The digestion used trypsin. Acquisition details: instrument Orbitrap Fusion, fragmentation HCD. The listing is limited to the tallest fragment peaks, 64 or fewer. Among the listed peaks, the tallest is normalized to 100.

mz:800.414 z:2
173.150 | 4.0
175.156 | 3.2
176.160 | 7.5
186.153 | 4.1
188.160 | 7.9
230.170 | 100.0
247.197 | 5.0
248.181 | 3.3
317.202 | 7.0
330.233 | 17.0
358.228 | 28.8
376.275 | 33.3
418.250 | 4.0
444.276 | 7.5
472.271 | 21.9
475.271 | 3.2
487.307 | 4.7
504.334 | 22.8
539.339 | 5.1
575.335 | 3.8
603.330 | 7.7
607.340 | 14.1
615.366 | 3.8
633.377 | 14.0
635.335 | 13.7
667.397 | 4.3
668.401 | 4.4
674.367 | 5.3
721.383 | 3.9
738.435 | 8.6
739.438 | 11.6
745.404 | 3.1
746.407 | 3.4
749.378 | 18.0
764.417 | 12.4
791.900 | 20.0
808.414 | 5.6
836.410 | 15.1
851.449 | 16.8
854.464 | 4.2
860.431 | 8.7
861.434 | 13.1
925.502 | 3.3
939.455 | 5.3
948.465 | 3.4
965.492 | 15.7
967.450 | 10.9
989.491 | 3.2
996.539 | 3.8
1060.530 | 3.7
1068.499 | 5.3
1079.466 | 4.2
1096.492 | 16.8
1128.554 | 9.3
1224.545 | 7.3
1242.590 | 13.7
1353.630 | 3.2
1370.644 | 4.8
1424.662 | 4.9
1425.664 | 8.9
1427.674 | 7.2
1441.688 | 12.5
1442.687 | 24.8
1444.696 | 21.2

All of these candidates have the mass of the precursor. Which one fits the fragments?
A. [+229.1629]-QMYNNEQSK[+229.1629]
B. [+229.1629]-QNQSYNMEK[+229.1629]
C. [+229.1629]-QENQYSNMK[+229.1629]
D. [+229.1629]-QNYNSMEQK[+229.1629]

Option: D; peptide: [+229.1629]-QNYNSMEQK[+229.1629]. Matches (b and y ions) = 4 for A, 6 for B, 4 for C and 16 for D.

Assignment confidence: 99%
Fragment ions:
  376.275 y_1
  504.334 y_2
  633.377 y_3
  764.417 y_4
  851.449 y_5
  965.492 y_6
  1128.554 y_7
  1242.590 y_8
  358.228 b_1
  472.271 b_2
  635.335 b_3
  749.378 b_4
  836.410 b_5
  967.450 b_6
  1096.492 b_7
  1224.545 b_8
  487.307 y_2-NH3
  615.366 y_3-H2O
  746.407 y_4-H2O
  948.465 y_6-NH3
  1079.466 b_7-NH3
  330.233 a_1
  444.276 a_2
  607.340 a_3
  721.383 a_4
  808.414 a_5
  939.455 a_6
  1068.499 a_7
  791.900 precursor-NH3 2+
  230.170 cleaved tag